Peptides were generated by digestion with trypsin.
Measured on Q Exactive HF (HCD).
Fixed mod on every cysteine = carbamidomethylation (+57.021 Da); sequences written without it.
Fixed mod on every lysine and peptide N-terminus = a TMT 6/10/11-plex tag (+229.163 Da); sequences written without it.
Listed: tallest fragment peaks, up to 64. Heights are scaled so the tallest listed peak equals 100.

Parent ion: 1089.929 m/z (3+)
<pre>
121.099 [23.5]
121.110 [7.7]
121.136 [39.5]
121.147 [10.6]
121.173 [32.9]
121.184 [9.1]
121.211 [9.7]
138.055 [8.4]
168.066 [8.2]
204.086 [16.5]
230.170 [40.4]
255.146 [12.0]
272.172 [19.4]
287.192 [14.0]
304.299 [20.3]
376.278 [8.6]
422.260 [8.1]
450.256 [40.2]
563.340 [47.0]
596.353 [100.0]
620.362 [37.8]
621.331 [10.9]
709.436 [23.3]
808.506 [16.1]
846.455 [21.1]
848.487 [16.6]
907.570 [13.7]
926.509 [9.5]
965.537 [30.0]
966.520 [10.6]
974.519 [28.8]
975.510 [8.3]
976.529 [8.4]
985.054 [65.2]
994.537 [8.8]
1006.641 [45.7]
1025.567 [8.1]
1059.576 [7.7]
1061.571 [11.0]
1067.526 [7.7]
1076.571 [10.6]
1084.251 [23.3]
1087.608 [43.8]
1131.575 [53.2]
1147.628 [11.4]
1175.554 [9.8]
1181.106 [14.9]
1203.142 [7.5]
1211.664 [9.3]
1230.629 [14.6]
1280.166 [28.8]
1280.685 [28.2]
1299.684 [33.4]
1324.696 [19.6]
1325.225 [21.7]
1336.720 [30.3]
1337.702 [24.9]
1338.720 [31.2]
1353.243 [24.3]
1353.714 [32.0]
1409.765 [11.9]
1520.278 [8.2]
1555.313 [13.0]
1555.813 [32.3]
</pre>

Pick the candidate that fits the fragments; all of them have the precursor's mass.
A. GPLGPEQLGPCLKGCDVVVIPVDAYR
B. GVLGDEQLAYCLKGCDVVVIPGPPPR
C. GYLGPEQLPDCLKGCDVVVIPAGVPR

GYLGPEQLPDCLKGCDVVVIPAGVPR (C). Counting the matched b and y ions gives 1 for A, 4 for B and 27 for C.

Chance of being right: 99%
Marked peaks: 230.170 is intact tag, 255.146 is y2-NH3, 272.172 is y2, 287.192 is b1, 422.260 is a2, 450.256 is b2, 563.340 is b3, 596.353 is y6, 620.362 is b4, 709.436 is y7, 808.506 is y8, 846.455 is b6, 848.487 is y14 2+, 907.570 is y9, 965.537 is b13 2+, 974.519 is b7, 976.529 is y16-NH3 2+, 985.054 is y16 2+, 994.537 is y25 3+, 1006.641 is y10, 1084.251 is precursor-NH3 3+, 1087.608 is b8, 1131.575 is b16 2+, 1147.628 is y19 2+, 1181.106 is b17 2+, 1203.142 is y20-NH3 2+, 1211.664 is y20 2+, 1230.629 is b18 2+, 1280.166 is b19 2+, 1299.684 is b10, 1324.696 is y22 2+, 1336.720 is b20 2+, 1338.720 is y13, 1409.765 is y24 2+